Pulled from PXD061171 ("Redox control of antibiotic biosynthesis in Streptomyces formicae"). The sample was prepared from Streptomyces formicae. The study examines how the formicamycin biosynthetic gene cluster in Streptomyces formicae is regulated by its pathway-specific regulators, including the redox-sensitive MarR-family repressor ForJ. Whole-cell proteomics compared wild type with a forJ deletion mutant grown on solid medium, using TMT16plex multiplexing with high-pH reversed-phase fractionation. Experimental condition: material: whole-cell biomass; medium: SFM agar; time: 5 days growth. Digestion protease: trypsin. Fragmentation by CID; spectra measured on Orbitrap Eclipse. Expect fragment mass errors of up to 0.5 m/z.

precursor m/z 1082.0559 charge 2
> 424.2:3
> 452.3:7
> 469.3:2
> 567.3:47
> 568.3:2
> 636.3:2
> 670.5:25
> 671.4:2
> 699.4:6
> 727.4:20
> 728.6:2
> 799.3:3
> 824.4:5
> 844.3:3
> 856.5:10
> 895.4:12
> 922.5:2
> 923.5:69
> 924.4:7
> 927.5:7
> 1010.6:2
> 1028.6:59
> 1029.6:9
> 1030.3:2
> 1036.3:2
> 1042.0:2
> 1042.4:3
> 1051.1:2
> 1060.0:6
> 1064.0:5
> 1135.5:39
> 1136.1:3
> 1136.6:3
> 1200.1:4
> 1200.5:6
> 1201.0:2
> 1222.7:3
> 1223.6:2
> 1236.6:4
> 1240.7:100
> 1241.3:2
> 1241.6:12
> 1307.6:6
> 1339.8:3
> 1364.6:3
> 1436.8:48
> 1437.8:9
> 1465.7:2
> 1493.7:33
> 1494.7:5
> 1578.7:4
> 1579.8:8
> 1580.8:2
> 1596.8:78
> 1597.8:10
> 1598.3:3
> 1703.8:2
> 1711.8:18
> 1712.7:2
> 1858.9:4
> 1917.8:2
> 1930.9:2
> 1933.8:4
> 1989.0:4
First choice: (tmtpro)-FDC(cam)PVPDTAGEPLTIAR (0.99)
Molecular formula: C89[13C]7H152N22[15N]2O30S; Precursor error: -1.4 ppm; Backbone bonds with an ion: 12 of 16; Protein match: Siderophore biosynthesis non-ribosomal peptide synthetase modules, Bacillibactin synthetase component F (KY5_0303c, A0A291Q0R2); Protein positions: 1195-1211; Neutral mass: 2162.097 Da; Order not shown by the fragments: P6-D7, P12-L13, T14-A16
Fragment ions:
| m/z | ion |
|---|---|
| 1240.7 | y12 |
| 1596.8 | y15 |
| 923.5 | b5 |
| 1028.6 | y10 |
| 1436.8 | y14 |
| 567.3 | b2 |
| 1135.5 | b7 |
| 1493.7 | b11 |
| 670.5 | y6 |
| 727.4 | b3 |
| 1711.8 | y16 |
| 895.4 | a5 |
| 1597.8 | y15 M+1 |
| 856.5 | y8 |
| 1029.6 | y10 M+1 |
| 1437.8 | y14 M+1 |
| 1579.8 | y15-NH3 |
| 927.5 | y9 |
| 924.4 | b5 M+1 |
| 452.3 | b1 |
| 699.4 | a3 |
| 1307.6 | b9 |
| 1494.7 | b11 M+1 |
| 824.4 | b4 |
| 1578.7 | y15-H2O |
| 1236.6 | b8 |
| 1989.0 | b16 |
| 424.2 | a1 |
| 1222.7 | y12-H2O |
| 1339.8 | y13 |
| 1364.6 | b10 |
| 1465.7 | a11 |
| 1712.7 | y16 M+1 |
| 1703.8 | b13 |
| 1010.6 | y10-H2O |
| 1580.8 | y15-NH3 M+1 |
| 568.3 | b2 M+1 |
| 671.4 | y6 M+1 |
| 728.6 | b3 M+1 |